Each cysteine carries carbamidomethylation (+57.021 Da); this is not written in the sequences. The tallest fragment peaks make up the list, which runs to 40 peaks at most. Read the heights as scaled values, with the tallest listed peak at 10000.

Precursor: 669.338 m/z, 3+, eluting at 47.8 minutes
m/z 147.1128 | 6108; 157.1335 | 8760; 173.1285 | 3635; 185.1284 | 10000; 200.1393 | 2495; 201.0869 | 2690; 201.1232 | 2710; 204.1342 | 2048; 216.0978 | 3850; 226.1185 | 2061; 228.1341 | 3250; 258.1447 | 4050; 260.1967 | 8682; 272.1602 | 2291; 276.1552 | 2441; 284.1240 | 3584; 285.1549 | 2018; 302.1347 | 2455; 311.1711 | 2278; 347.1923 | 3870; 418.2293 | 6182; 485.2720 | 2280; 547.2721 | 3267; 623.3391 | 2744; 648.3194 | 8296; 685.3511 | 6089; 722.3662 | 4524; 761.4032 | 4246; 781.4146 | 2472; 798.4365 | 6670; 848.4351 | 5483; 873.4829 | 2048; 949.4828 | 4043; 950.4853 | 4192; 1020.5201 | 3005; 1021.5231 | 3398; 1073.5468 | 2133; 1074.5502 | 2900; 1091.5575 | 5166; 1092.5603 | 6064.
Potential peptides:
  LSQFSPGEWTHLTFDLK (confidence 0.90)
PTMs: none
Formula: C94H136N22O27
Calculated monoisotopic mass: 2004.9945 Da
Share of listed intensity explained: 20%
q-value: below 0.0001
Protein: Outer membrane assembly protein (VSAL_I2229, B6EIY8)
Position in protein: 206-222
Protein's organism: Aliivibrio salmonicida
Precursor neutral mass: 2004.992 Da
Ion assignments: 147.1128 y(1), 173.1285 a(2), 201.1232 b(2), 260.1967 y(2), 311.1711 b(3)-H2O, 623.3391 y(5), 722.3662 y(12)^2, 873.4829 y(7)

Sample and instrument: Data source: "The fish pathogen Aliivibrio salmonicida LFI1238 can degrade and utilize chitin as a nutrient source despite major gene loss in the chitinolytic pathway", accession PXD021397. Sampled organism(s): Aliivibrio salmonicida LFI1238. Conditions of this sample: strain: LFI1238; medium: minimal medium with 1% beta-chitin as sole carbon source; time: mid-exponential phase. The enzyme used for digestion was trypsin. Tandem mass spectra were obtained on Q Exactive by means of HCD fragmentation.